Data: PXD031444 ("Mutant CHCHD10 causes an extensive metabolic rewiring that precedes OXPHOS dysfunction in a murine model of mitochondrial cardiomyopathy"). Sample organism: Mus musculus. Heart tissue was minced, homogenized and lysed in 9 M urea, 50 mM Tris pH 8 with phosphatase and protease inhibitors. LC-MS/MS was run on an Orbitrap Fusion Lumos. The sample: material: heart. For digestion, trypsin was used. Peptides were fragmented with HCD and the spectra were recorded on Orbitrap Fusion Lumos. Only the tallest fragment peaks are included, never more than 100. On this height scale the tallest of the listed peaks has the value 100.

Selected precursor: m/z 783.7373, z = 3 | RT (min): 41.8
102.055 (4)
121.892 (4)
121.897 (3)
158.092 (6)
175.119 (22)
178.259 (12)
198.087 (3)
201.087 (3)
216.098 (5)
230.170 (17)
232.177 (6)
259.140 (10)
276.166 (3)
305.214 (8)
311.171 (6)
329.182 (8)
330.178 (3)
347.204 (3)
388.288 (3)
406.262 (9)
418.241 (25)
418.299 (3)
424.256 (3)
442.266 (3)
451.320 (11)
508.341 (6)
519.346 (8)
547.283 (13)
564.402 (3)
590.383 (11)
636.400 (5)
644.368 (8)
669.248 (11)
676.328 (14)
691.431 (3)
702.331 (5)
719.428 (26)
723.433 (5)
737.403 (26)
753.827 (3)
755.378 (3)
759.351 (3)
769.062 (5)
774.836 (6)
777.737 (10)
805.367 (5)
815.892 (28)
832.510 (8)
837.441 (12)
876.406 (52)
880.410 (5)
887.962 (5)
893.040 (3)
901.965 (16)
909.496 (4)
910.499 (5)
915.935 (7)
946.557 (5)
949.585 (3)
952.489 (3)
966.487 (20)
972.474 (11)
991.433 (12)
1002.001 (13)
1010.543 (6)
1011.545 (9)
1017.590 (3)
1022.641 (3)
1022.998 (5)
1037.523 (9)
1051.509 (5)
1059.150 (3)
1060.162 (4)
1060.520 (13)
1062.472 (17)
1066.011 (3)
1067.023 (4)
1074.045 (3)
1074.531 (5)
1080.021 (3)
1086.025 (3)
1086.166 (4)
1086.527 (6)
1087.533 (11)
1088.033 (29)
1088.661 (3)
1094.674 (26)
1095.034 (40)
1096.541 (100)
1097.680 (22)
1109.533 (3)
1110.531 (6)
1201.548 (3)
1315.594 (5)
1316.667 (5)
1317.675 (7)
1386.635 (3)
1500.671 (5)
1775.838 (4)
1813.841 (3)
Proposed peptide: (+304.21)-TLAEINANRADAEEEAATR
Chance of being right: 0.99
Molecular formula: C90[13C]7H162N28[15N]2O37 | Error: +0.3 ppm | Explained intensity: 48% | Bonds covered: 17 of 18 | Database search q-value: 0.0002 | Protein match: Cytoplasmic dynein 1 intermediate chain 2 (Dync1i2, O88487) | Residues the ladder does not order: N8-R9
Fragment ions:
  175.119 y1
  276.166 y2
  347.204 y3
  418.241 y4
  547.283 y5
  676.328 y6
  805.367 y7
  876.406 y8
  991.433 y9
  1062.472 y10
  702.331 y13++
  759.351 y14++
  815.892 y15++
  880.410 y16++
  915.935 y17++
  972.474 y18++
  406.262 b1
  519.346 b2
  590.383 b3
  719.428 b4
  832.510 b5
  946.557 b6
  1017.590 b7
  644.368 b9++
  737.403 b11++
  837.441 b13++
  901.965 b14++
  966.487 b15++
  1002.001 b16++
  1037.523 b17++
  158.092 y1-NH3
  259.140 y2-NH3
  330.178 y3-NH3
  1201.548 y11-NH3
  1315.594 y12-NH3
  1386.635 y13-NH3
  1500.671 y14-NH3
  1813.841 y17-NH3
  691.431 a4
  777.737 precursor-H2O+++
  201.087 AE internal
  102.055 imm(E)
  305.214 whole tag